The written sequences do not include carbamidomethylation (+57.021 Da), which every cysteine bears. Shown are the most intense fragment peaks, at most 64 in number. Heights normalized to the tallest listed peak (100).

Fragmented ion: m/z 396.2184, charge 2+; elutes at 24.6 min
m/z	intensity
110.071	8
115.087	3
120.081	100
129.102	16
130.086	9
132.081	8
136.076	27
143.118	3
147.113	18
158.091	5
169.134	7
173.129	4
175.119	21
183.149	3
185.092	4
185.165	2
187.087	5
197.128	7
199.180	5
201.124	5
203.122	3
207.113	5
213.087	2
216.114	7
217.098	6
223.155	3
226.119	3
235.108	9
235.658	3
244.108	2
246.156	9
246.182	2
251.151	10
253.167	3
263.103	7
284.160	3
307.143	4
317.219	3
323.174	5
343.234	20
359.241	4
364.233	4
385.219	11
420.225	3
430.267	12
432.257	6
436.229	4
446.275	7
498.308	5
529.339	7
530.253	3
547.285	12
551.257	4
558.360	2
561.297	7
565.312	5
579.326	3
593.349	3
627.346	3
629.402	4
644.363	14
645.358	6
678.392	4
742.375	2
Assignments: 147.113: y1; 246.182: y2; 343.234: y3; 430.267: y4; 529.339: y5; 644.363: y6; 263.103: b2; 129.102: y1-H2O; 130.086: y1-NH3; 235.108: a2; 169.134: int(PV-CO); 185.092: int(SP); 197.128: int(PV); 284.160: int(VSP); 120.081: F immonium
Matches:
  FDVSPVK (confidence 0.99)
Elemental formula: C37H58N8O11; Mass error: -0.3 ppm; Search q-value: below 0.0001; Source protein: Vacuolar protein sorting-associated protein 41 homolog (VPS41, P49754); Residues: 80-86; Observed mass: 790.422 Da; Residues whose order the peaks leave open: none

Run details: Sample source (organism): Homo sapiens. Sample conditions: strain: U2OS; material: cells; genotype: TMEM55B wild type-GFP expression (adenovirus); treatment: sodium arsenite; dose: 300 µM; time: 2 h; extract: GFP pull-down, gel band, chymotrypsin digest. Fragment spectra were generated by HCD and measured on Orbitrap Fusion Lumos.